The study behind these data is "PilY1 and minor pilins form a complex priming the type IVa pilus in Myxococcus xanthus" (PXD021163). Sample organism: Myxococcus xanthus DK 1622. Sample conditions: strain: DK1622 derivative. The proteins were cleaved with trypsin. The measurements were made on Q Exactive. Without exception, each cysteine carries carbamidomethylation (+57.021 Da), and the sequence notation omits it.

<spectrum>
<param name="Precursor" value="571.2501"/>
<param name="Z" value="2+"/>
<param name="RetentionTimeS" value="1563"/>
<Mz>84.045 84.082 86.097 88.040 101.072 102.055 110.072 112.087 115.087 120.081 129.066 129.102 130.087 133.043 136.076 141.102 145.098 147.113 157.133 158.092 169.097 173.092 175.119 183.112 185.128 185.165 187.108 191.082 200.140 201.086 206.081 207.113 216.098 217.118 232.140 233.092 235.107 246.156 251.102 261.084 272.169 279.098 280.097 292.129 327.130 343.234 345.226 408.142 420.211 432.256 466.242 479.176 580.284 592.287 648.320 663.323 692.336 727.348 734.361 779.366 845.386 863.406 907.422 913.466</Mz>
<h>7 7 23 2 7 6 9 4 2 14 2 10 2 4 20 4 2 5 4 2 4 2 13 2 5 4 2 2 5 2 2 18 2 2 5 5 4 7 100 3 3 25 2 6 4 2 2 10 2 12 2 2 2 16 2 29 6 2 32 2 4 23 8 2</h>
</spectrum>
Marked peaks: 175.12 (y1 +R), 232.14 (y2 +G), 345.23 (y3 +L), 432.26 (y4 +S), 592.29 (y5 +C), 663.32 (y6 +A), 734.36 (y7 +A), 863.41 (y8 +E), 279.10 (b2 +DY), 408.14 (b3 +E), 479.18 (b4 +A), 158.09 (y1-NH3), 845.39 (y8-H2O), 261.08 (b2-H2O), 88.04 (a1), 251.10 (a2), 173.09 (int. EA-CO), 201.09 (int. EA), 84.05 (Imm-E-H2O), 86.10 (Imm-L/I), 102.06 (Imm-E), 112.09 (Imm-R-NH3), 133.04 (Imm-C(cam)), 136.08 (Imm-Y)
ID: DYEAACSLGR (99%)
Theoretical neutral mass: 1140.4870 Da
Mass error: -1.2 ppm
Share of listed intensity explained: 67%
Bonds covered: 8 of 9
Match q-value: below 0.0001
Organism: Myxococcus xanthus
Observed mass: 1140.486 Da
Order not shown by the fragments: D1-Y2